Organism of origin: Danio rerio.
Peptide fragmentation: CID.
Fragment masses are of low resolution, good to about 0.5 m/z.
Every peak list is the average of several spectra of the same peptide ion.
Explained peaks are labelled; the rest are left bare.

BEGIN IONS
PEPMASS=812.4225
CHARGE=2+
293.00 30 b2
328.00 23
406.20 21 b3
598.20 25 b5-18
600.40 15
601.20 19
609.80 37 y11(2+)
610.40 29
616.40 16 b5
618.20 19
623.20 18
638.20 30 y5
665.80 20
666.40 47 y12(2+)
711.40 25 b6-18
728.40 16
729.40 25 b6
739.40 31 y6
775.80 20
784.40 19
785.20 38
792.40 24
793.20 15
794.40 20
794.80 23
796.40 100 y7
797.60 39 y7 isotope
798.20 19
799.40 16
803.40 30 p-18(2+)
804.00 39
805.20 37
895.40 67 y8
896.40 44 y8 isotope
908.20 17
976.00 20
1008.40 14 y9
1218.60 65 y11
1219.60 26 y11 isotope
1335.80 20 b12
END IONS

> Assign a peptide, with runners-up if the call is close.
EYLPLIVGTDAYNR
Reliability: 99%

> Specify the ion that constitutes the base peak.
It is y7 at m/z 796.40: the last 7 residues (GTDAYNR), charge 1+.

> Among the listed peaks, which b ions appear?
b2, b3, b5, b6 and b12.

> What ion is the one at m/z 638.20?
Identity of m/z 638.20: y5 - the last 5 residues (DAYNR), charge 1+.

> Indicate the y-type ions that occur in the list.
y5, y6, y7, y8, y9, y11 and y12.